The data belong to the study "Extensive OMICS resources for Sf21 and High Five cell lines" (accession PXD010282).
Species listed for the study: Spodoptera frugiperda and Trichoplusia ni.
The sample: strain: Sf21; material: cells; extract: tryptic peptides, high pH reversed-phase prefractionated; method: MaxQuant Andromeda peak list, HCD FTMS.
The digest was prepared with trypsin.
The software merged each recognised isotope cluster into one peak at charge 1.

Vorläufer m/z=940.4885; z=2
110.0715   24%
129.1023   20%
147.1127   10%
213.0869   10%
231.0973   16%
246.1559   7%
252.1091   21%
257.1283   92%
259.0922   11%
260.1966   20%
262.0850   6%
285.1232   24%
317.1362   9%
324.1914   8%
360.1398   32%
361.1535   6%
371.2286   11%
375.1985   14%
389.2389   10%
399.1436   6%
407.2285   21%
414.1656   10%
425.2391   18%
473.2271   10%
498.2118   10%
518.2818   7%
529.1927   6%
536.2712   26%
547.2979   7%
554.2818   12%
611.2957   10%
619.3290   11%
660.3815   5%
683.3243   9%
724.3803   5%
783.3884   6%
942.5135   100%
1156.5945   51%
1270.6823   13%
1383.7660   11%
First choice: HNM(+15.99)VLLPVGSNLVDEAR - 0.90
Precursor mass error: +0.1 ppm
Intensity explained: 23%
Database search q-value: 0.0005
Protein: Xaa-Pro aminopeptidase ApepP (LOC118280984, A0A9R0EZF7)
Species: Spodoptera frugiperda
Observed mass: 1878.962 Da
Residues whose order the peaks leave open: H1-N2, P7-D14, A16-R17
Marked peaks:
246.1559 → y2
375.1985 → y3
1156.5945 → y11
252.1091 → b2
399.1436 → b3
498.2118 → b4
611.2957 → b5
724.3803 → b6
547.2979 → b5-CH4SO
660.3815 → b6-CH4SO
361.1535 → int. NM(+15.99)V
110.0715 → immonium H